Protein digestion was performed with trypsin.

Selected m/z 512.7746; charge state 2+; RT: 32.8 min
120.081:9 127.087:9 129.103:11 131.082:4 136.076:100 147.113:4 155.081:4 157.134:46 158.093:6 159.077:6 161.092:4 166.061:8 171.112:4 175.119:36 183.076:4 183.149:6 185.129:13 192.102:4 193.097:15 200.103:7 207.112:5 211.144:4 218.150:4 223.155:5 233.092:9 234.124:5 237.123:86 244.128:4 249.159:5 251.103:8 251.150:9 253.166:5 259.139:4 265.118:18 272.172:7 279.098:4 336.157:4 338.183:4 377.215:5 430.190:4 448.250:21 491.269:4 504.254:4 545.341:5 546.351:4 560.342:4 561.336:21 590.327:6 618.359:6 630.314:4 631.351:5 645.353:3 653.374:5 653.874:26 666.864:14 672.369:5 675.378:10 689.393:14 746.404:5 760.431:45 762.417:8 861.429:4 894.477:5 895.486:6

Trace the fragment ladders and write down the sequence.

Taking the precursor at m/z 512.7746 with its charge of 2+, we get a neutral mass of 1023.535 Da.

The y series is read from the C-terminus and starts from water plus a proton (19.018):
y1 175.119: +156.101 = R
y3 377.215: +202.096 = tentatively A + M, or C + V, or T + T, order unknown
y4 448.250: +71.035 = A
y5 561.336: +113.086 = L/I
y6 689.393: +128.057 = Q
y7 760.431: +71.038 = A
Last y -> MH+ (whole peptide): 264.11 = tentatively T + Y, order unknown

With a proton (1.007) as the starting point, the b ladder from the N-terminus reads:
b2 265.118: +264.111 = tentatively T + Y, order unknown
b3 336.157: +71.039 = A

Partial sequence: (264.111 Da)AQLA(202.096 Da)R. L stands for leucine or isoleucine, which have the same mass.

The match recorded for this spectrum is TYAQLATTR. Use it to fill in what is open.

264.111 = TY (calculated 264.111)
202.096 = TT (calculated 202.095)
The whole peptide comes to 1023.535 Da, against 1023.535 measured.

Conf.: high
Fragment assignments:
136.076  immonium Y
237.123  a2
157.134  internal LA-CO
760.431  y7
175.119  y1
448.250  y4
561.336  y5
265.118  b2
689.393  y6
185.129  internal LA
200.103  internal AQ
158.093  y1-NH3
377.215  y3
672.369  y6-NH3
336.157  b3
259.139  y2-NH3